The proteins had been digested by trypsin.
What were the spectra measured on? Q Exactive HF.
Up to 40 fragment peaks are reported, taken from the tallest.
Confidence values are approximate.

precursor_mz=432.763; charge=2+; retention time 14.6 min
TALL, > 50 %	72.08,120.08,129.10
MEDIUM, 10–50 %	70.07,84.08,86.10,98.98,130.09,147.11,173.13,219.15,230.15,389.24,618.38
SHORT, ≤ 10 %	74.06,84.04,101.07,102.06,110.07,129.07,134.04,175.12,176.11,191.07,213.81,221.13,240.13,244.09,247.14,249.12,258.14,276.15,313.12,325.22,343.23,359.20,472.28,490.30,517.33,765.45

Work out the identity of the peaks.
147.11 (y1 +K), 276.15 (y2 +E), 389.24 (y3 +I), 517.33 (y4 +K), 618.38 (y5 +T), 765.45 (y6 +F), 247.14 (b2 +VF), 129.10 (y1-H2O), 130.09 (y1-NH3), 258.14 (y2-H2O), 219.15 (a2), 221.13 (internal-FT-CO), 230.15 (internal-TK), 249.12 (internal-FT), 325.22 (internal-TKI-H2O), 343.23 (internal-TKI), 490.30 (internal-FTKI), 72.08 (imm(V)), 74.06 (imm(T)), 84.04 (imm(E-H2O)), 84.08 (imm(K-NH3)), 86.10 (imm(L/I)), 102.06 (imm(E)), 120.08 (imm(F))

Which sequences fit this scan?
{"VFTKIEK": "99%"}

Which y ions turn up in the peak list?
y1, y2, y3, y4, y5 and y6.

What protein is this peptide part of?
Glutathione reductase (HYPDE_31063, N0B6N3, Hyphomicrobium denitrificans), residues 232 to 238.